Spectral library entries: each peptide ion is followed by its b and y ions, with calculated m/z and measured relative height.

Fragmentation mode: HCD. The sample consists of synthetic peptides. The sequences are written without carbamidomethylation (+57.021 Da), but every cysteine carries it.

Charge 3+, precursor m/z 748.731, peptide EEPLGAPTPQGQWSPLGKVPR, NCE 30
{175.119, 0.20} "y1",
{259.092, 0.19} "b2",
{272.172, 0.22} "y2",
{356.145, 0.08} "b3",
{371.240, 0.15} "y3",
{383.750, 0.10} "y7 2+",
{427.266, 0.07} "y8 2+",
{556.357, 0.11} "y5",
{597.288, 0.13} "b6",
{725.402, 0.89} "y13 2+",
{766.493, 0.25} "y7",
{775.926, 0.08} "y14 2+",
{824.452, 1.00} "y15 2+",
{853.525, 0.09} "y8",
{859.970, 0.18} "y16 2+",
{888.481, 0.34} "y17 2+",
{892.441, 0.06} "b9",
{945.023, 0.14} "y18 2+",
{993.550, 0.21} "y19 2+",
{1039.605, 0.11} "y9",
{1449.796, 0.07} "y13"

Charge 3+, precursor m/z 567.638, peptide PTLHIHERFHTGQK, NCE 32
{147.113, 0.78} "y1",
{199.108, 0.42} "b2",
{433.241, 0.28} "y4",
{449.251, 0.17} "b4",
{501.759, 0.14} "y8 2+",
{570.289, 0.36} "y9 2+",
{626.831, 0.52} "y10 2+",
{634.836, 0.18} "b10 2+",
{695.360, 0.68} "y11 2+",
{713.871, 0.17} "b12 2+",
{751.902, 0.71} "y12 2+",
{777.900, 0.27} "b13 2+",
{802.426, 1.00} "y13 2+",
{1139.570, 0.26} "y9"

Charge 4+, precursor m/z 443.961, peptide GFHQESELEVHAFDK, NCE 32
{147.113, 0.60} "y1",
{262.140, 0.42} "y2",
{309.156, 0.50} "y5 2+",
{342.156, 0.25} "b3",
{358.690, 0.44} "y6 2+",
{409.208, 0.44} "y3",
{423.211, 0.25} "y7 2+",
{470.215, 0.23} "b4",
{479.753, 0.42} "y8 2+",
{480.245, 1.00} "y4",
{599.257, 0.27} "b5",
{617.304, 0.78} "y5",
{716.373, 0.53} "y6",
{845.415, 0.42} "y7"

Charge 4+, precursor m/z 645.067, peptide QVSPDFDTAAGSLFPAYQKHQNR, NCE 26
{175.119, 0.01} "y1",
{228.134, 0.07} "b2",
{289.162, 0.01} "y2",
{315.166, 0.03} "b3",
{381.200, 0.02} "y9 3+",
{417.220, 0.03} "y3",
{430.223, 0.04} "y10 3+",
{487.252, 0.02} "y7 2+",
{496.928, 0.01} "y12 3+",
{515.936, 0.02} "y13 3+",
{522.770, 0.03} "y8 2+",
{527.246, 0.06} "b5",
{539.615, 0.04} "y14 3+",
{554.279, 0.07} "y4",
{563.294, 0.03} "y15 3+",
{571.297, 0.58} "y9 2+",
{644.831, 0.74} "y10 2+",
{674.314, 0.06} "b6",
{682.374, 0.02} "y5",
{684.341, 0.01} "y18 3+",
{701.373, 0.17} "y11 2+",
{744.889, 0.24} "y12 2+",
{755.035, 0.07} "y20 3+",
{773.400, 1.00} "y13 2+",
{784.045, 0.04} "y21 3+",
{789.341, 0.11} "b7",
{808.918, 0.59} "y14 2+",
{810.433, 0.09} "y6",
{844.437, 0.16} "y15 2+",
{890.389, 0.08} "b8",
{894.961, 0.04} "y16 2+",
{952.474, 0.01} "y17 2+",
{961.426, 0.07} "b9",
{973.496, 0.02} "y7",
{1026.008, 0.01} "y18 2+",
{1044.533, 0.02} "y8",
{1083.522, 0.01} "y19 2+",
{1141.586, 0.13} "y9",
{1176.517, 0.01} "b12",
{1288.655, 0.01} "y10"

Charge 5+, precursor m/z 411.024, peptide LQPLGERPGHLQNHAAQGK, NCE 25
{147.113, 0.07} "y1",
{204.134, 0.05} "y2",
{242.150, 0.27} "b2",
{306.167, 0.03} "y6 2+",
{322.842, 0.01} "y9 3+",
{332.193, 0.03} "y3",
{363.188, 0.02} "y7 2+",
{400.228, 0.01} "b11 3+",
{403.230, 0.10} "y4",
{471.920, 0.04} "y13 3+",
{474.267, 0.12} "y5",
{483.759, 0.08} "y9 2+",
{514.934, 0.02} "y14 3+",
{533.941, 1.00} "y15 3+",
{543.296, 0.03} "b10 2+",
{571.636, 0.69} "y16 3+",
{611.326, 0.03} "y6",
{629.326, 0.04} "y12 2+",
{725.369, 0.02} "y7"

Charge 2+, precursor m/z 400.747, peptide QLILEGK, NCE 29
{147.113, 0.24} "y1",
{204.134, 1.00} "y2",
{242.150, 0.08} "b2",
{280.176, 0.09} "y5 2+",
{333.177, 0.47} "y3",
{355.234, 0.03} "b3",
{446.261, 0.93} "y4",
{559.345, 0.62} "y5",
{654.382, 0.06} "b6",
{672.429, 0.06} "y6"

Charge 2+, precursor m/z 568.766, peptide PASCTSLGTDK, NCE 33
{147.113, 0.22} "y1",
{169.097, 0.69} "b2",
{256.129, 0.15} "b3",
{262.140, 0.12} "y2",
{363.187, 0.10} "y3",
{420.209, 0.27} "y4",
{620.325, 0.20} "y6",
{721.373, 0.25} "y7",
{881.403, 0.18} "y8",
{968.435, 1.00} "y9",
{1039.472, 0.69} "y10"

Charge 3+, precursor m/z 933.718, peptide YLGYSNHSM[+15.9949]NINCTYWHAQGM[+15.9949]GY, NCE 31
{182.081, 0.47} "y1",
{239.103, 0.69} "y2",
{277.155, 1.00} "b2",
{334.176, 0.56} "b3",
{386.138, 0.12} "y3",
{443.159, 0.32} "y4",
{592.245, 0.31} "b10 2+",
{642.255, 0.26} "y6",
{648.788, 0.13} "b11 2+",
{779.314, 0.59} "y7",
{835.373, 0.27} "b7",
{965.393, 0.50} "y8",
{1114.968, 0.10} "b18 2+",
{1128.457, 0.38} "y9",
{1178.997, 0.26} "b19 2+",
{1183.484, 0.36} "b10",
{1229.504, 0.35} "y10",
{1261.999, 0.14} "y21 2+",
{1296.568, 0.16} "b11",
{1389.535, 0.11} "y11",
{1503.578, 0.24} "y12"

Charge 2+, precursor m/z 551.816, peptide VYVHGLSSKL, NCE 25
{132.102, 0.47} "y1",
{260.197, 0.15} "y2",
{263.139, 0.88} "b2",
{347.229, 0.04} "y3",
{362.207, 0.20} "b3",
{371.216, 0.28} "y7 2+",
{420.751, 0.98} "y8 2+",
{434.261, 0.15} "y4",
{486.269, 1.00} "b9 2+",
{499.266, 0.39} "b4",
{502.282, 0.51} "y9 2+",
{547.345, 0.09} "y5",
{556.288, 0.05} "b5",
{604.366, 0.57} "y6",
{669.372, 0.24} "b6",
{741.425, 0.80} "y7",
{756.404, 0.15} "b7",
{840.494, 0.68} "y8",
{843.436, 0.24} "b8",
{1003.557, 0.10} "y9"

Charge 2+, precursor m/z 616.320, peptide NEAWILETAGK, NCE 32
{147.113, 0.25} "y1",
{204.134, 0.09} "y2",
{244.093, 0.94} "b2",
{275.171, 0.13} "y3",
{315.130, 0.51} "b3",
{376.219, 0.23} "y4",
{501.209, 0.11} "b4",
{505.262, 0.20} "y5",
{614.293, 0.03} "b5",
{618.346, 0.48} "y6",
{731.430, 0.44} "y7",
{917.509, 0.47} "y8",
{988.546, 1.00} "y9",
{1117.589, 0.18} "y10"

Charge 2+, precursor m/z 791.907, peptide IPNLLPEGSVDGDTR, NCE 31
{175.119, 0.01} "y1",
{211.144, 0.03} "b2",
{276.167, 0.29} "y2",
{325.187, 0.45} "b3",
{391.194, 0.01} "y3",
{438.271, 0.38} "b4",
{448.215, 0.13} "y4",
{516.733, 0.04} "y10 2+",
{551.355, 0.09} "b5",
{563.242, 0.02} "y5",
{573.275, 0.01} "y11 2+",
{662.310, 0.01} "y6",
{735.365, 0.04} "y14 2+",
{749.342, 0.01} "y7",
{777.451, 0.01} "b7",
{806.364, 0.07} "y8",
{834.472, 0.01} "b8",
{935.406, 0.03} "y9",
{1032.459, 1.00} "y10",
{1135.599, 0.01} "b11",
{1145.543, 0.13} "y11",
{1258.627, 0.04} "y12",
{1307.648, 0.01} "b13",
{1372.670, 0.05} "y13",
{1469.723, 0.01} "y14"

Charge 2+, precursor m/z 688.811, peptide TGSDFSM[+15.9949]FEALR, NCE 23
{159.076, 0.19} "b2",
{175.119, 0.23} "y1",
{246.108, 0.16} "b3",
{288.203, 0.15} "y2",
{359.240, 0.29} "y3",
{361.135, 0.37} "b4",
{391.697, 0.01} "y6 2+",
{435.213, 0.03} "y7 2+",
{488.283, 0.20} "y4",
{508.204, 0.27} "b5",
{508.747, 0.12} "y8 2+",
{566.261, 0.07} "y9 2+",
{595.236, 0.06} "b6",
{609.777, 0.31} "y10 2+",
{635.351, 0.36} "y5",
{638.287, 0.13} "y11 2+",
{742.271, 0.05} "b7",
{782.387, 0.28} "y6",
{869.419, 1.00} "y7",
{889.340, 0.04} "b8",
{1016.487, 0.39} "y8",
{1018.382, 0.09} "b9",
{1089.419, 0.04} "b10",
{1131.514, 0.22} "y9",
{1202.503, 0.06} "b11",
{1218.546, 0.11} "y10",
{1275.567, 0.03} "y11"